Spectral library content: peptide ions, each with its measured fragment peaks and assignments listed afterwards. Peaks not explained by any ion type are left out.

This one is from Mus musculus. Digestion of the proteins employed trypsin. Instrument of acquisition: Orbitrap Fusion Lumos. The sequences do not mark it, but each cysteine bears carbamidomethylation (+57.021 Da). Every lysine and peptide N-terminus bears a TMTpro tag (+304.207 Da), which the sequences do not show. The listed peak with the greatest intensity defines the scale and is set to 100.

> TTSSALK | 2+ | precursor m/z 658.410
```
305.215 ... 73 (intact tag)
406.264 ... 43 (b1)
451.322 ... 100 (y1)
507.311 ... 21 (b2)
564.405 ... 49 (y2)
594.339 ... 30 (b3)
635.447 ... 34 (y3)
681.381 ... 47 (b4)
722.476 ... 20 (y4)
724.420 ... 26 (a5)
734.402 ... 21 (b5-H2O)
752.415 ... 70 (b5)
809.508 ... 30 (y5)
865.495 ... 44 (b6)
910.544 ... 20 (y6)
```
Match confidence: very high, 99%

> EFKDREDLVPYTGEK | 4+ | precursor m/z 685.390
```
136.077 ... 17 (imm Y)
305.216 ... 28 (intact tag)
434.263 ... 11 (b1)
451.322 ... 100 (y1)
510.282 ... 64 (b7^3)
547.978 ... 12 (b8^3)
564.833 ... 8 (b4^2)
580.360 ... 10 (y2)
581.000 ... 13 (b9^3)
637.389 ... 27 (y3)
738.438 ... 21 (y4)
756.415 ... 9 (b7-NH3^2)
764.920 ... 25 (b7^2)
821.468 ... 16 (b8^2)
862.490 ... 8 (b9-NH3^2)
871.003 ... 15 (b9^2)
901.492 ... 8 (y5)
998.550 ... 12 (y6)
```
Match confidence: very high, 99%